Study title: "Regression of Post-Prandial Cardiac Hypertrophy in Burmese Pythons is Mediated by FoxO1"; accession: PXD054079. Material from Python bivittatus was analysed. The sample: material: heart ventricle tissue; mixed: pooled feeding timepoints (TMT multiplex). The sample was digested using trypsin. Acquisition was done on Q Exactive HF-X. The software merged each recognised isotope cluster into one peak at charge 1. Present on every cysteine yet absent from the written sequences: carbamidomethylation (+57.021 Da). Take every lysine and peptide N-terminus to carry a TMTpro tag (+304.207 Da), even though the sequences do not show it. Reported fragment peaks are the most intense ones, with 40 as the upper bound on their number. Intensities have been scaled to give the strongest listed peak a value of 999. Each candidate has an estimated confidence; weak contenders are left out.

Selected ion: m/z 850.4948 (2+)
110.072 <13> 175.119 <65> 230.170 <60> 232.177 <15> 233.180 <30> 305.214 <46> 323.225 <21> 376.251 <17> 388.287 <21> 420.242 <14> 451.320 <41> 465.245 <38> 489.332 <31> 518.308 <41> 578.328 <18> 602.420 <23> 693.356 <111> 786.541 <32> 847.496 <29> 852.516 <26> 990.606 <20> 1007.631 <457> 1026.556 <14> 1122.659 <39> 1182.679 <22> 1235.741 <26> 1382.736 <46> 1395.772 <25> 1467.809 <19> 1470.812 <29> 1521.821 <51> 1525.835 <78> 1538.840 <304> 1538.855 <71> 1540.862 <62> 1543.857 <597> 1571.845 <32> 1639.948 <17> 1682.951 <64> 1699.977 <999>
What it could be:
  CLN(+0.98)GKPVFR (0.99)
Modified residues: deamidation on N3
Calculated mass: 1698.9736 Da
Matched intensity: 51%
Bond coverage: 5 of 8
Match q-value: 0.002
Precursor neutral mass: 1698.975 Da
Stretches of unproven order: G4-K5, P6-F8
Annotation:
110.072 <13>(?) 175.119 <65>(y1) 230.170 <60>(?) 232.177 <15>(?) 233.180 <30>(?) 305.214 <46>(cleaved tag) 323.225 <21>(?) 376.251 <17>(?) 388.287 <21>(?) 420.242 <14>(?) 451.320 <41>(?) 465.245 <38>(b1) 489.332 <31>(?) 518.308 <41>(y4) 578.328 <18>(b2) 602.420 <23>(?) 693.356 <111>(b3) 786.541 <32>(?) 847.496 <29>(?) 852.516 <26>(?) 990.606 <20>(y6-NH3) 1007.631 <457>(y6) 1026.556 <14>(?) 1122.659 <39>(y7) 1182.679 <22>(b5) 1235.741 <26>(y8) 1382.736 <46>(?) 1395.772 <25>(?) 1467.809 <19>(?) 1470.812 <29>(?) 1521.821 <51>(?) 1525.835 <78>(?) 1538.840 <304>(?) 1538.855 <71>(?) 1540.862 <62>(?) 1543.857 <597>(?) 1571.845 <32>(?) 1639.948 <17>(?) 1682.951 <64>(?) 1699.977 <999>(parent)